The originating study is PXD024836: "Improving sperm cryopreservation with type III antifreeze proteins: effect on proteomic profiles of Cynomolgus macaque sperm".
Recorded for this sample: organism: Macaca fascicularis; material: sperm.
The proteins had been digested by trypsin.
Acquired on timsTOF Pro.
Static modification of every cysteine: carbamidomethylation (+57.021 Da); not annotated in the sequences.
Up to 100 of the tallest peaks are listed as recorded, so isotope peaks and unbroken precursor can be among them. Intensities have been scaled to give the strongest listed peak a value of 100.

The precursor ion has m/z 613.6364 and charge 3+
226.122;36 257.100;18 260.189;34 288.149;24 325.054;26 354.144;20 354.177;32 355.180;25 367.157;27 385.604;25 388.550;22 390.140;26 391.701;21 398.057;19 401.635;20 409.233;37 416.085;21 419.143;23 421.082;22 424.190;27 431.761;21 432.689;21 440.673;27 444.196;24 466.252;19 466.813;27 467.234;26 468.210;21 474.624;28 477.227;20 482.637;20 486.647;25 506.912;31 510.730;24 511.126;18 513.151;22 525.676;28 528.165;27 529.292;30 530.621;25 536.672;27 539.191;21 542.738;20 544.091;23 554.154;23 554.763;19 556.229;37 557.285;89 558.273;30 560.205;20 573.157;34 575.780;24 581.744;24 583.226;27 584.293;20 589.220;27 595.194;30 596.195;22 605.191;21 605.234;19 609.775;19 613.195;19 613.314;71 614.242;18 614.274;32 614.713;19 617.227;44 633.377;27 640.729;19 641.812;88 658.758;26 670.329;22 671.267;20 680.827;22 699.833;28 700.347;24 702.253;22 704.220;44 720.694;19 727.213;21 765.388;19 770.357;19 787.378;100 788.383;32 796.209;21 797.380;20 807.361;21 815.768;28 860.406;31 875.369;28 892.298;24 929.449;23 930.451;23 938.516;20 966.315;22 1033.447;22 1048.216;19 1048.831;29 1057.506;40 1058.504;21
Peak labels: 409.233 y3 +PHR, 466.252 y4 +G, 700.347 y6 +SF, 787.378 y7 +S, 929.449 y9 +AA, 1057.506 y10 +Q, 641.812 y12++ +PQ, 557.285 b5, 770.357 y7-NH3, 529.292 a5, 788.383 y7 isotope, 930.451 y9 isotope, 1058.504 y10 isotope
Candidate peptides:
1. LLSENPQQAASSFGPHR 0.85
Elemental formula: C79H123N25O26
Monoisotopic mass: 1837.9071 Da
Share of listed intensity explained: 20%
Termini: one end was not made by the enzyme
Residues whose order the peaks leave open: L1-N5, P6-Q7, S12-F13, P15-R17